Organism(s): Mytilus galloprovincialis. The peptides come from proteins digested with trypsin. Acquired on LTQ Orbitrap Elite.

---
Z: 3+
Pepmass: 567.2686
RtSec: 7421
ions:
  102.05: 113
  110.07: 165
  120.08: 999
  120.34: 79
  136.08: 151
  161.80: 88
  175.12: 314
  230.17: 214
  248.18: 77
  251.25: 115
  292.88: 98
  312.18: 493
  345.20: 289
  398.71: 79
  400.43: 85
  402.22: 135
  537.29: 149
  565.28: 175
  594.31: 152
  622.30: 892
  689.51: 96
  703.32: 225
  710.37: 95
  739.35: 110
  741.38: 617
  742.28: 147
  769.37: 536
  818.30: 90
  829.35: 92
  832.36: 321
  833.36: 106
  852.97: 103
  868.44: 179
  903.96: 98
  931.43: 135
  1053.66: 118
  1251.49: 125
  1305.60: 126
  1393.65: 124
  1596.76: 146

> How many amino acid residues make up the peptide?
12 amino acid residues.

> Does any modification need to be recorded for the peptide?
Yes, a TMT 6/10/11-plex tag on the N-terminus and deamidation on N1.

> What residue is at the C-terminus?
R, arginine.

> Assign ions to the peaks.
102.05 immonium E, 110.07 immonium H, 120.08 immonium F, 136.08 immonium Y, 175.12 y(1), 230.17 cleaved tag, 312.18 y(2), 345.20 b(1), 402.22 b(2), 537.29 a(3), 565.28 b(3), 594.31 a(4), 622.30 b(4), 703.32 y(5), 741.38 a(5), 769.37 b(5), 832.36 y(6), 868.44 b(6), 931.43 y(7)

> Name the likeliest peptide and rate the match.
1. [TMT6plex]-N[Deamidated]GYGFVEFEDHR (confidence 0.99)

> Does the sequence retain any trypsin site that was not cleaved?
None present.

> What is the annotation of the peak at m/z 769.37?
The peak at m/z 769.37 belongs to b(5), i.e. the first 5 residues (NGYGF), charge 1+.

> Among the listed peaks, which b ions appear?
b1, b2, b3, b4, b5 and b6.

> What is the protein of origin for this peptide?
Splicing factor, arginine/serine-rich 4/5/6 (MGAL_10B087037, A0A8B6FSC3), residues 66 to 77.